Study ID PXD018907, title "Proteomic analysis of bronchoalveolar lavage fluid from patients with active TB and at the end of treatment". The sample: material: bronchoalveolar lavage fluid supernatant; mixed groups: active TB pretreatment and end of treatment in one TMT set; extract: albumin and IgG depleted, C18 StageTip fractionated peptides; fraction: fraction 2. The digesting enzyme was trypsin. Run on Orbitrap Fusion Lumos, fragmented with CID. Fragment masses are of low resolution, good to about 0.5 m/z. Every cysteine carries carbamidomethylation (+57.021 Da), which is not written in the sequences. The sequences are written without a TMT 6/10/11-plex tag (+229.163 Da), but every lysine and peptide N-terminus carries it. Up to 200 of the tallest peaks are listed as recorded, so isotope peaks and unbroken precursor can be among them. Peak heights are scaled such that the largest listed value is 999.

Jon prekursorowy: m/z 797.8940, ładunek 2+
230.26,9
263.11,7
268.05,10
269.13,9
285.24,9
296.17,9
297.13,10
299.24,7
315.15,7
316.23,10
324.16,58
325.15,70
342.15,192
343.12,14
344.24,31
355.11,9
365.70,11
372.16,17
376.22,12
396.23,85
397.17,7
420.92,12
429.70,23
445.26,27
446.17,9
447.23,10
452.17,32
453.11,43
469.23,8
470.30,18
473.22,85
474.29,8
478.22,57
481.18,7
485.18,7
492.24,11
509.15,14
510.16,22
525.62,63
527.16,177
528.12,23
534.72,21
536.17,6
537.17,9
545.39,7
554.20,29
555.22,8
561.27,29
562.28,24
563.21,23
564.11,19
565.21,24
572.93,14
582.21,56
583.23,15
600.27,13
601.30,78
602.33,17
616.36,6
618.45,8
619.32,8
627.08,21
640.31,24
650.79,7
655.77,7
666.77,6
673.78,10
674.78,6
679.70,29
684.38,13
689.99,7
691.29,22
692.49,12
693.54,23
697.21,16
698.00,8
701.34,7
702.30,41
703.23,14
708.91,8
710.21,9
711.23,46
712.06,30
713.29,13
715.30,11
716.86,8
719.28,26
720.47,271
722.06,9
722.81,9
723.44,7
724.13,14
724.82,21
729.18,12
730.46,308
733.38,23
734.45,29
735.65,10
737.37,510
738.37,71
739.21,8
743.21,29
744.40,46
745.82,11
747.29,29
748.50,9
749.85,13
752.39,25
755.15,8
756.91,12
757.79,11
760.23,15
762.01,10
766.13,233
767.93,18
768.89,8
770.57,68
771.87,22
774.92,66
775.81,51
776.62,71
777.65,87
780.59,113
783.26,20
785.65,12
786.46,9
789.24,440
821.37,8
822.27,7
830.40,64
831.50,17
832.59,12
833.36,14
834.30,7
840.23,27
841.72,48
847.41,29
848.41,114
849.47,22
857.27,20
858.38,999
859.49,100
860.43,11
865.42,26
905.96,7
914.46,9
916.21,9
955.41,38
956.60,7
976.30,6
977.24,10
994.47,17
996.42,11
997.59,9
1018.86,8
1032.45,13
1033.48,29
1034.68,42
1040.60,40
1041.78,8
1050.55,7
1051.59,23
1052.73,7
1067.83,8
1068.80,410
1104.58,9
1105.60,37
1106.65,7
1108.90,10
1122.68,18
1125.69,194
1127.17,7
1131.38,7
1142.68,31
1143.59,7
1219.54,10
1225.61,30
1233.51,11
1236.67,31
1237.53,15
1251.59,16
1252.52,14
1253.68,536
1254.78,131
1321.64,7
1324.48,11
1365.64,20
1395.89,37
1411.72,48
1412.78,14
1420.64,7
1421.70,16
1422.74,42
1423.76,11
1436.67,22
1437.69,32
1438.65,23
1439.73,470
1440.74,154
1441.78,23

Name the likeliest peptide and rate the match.
NEQEQPLGQWH 0.99

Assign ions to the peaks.
y2-H2O 324.16, y2 342.15, b1 344.24, a2 445.26, y3-H2O 452.17, y3-NH3 453.11, b2 473.22, b2 isotope 474.29, y4-NH3 510.16, y4 527.16, y4 isotope 528.12, b3 601.30, b3 isotope 602.33, y5 640.31, a4 702.30, b4 730.46, y6 737.37, y6 isotope 738.37, precursor-H2O^2+ 789.24, a5 830.40, y7-H2O 847.41, y7-NH3 848.41, y7-NH3 isotope 849.47, b5 858.38, b5 isotope 859.49, y7 865.42, b6 955.41, b6 isotope 956.60, a7 1040.60, b7-NH3 1051.59, b7-NH3 isotope 1052.73, b8 1125.69, a9 1225.61, b9-NH3 1236.67, b9-NH3 isotope 1237.53, b9 1253.68, b9 isotope 1254.78, a10 1411.72, b10-NH3 1422.74, b10-NH3 isotope 1423.76, b10 1439.73, b10 isotope 1440.74